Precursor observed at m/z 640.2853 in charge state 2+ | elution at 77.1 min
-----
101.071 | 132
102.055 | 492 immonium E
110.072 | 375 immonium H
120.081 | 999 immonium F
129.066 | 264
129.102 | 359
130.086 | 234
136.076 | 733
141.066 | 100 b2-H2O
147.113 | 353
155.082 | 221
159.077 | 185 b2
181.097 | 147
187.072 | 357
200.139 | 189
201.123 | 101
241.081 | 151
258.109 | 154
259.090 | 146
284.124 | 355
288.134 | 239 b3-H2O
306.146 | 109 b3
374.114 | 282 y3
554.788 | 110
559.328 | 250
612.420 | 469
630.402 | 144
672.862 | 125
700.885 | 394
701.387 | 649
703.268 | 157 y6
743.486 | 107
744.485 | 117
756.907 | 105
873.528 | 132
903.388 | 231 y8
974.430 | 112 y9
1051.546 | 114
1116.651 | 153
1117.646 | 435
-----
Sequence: GTFASLSELHCD (prob. 80%)

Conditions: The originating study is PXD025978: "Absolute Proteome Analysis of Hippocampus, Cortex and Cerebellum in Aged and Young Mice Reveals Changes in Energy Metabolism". Sample origin: Mus musculus. Brain regions lysed in SDS; MED FASP digestion with LysC then trypsin without cysteine alkylation; LC-MS/MS on Q Exactive HF; MaxQuant analysis with total protein approach quantification. Conditions of this sample: strain: C57BL/10J; extract: SDS lysate, MED FASP LysC and trypsin digest. Cleaved with trypsin. Instrument: Q Exactive HF; fragmentation: HCD.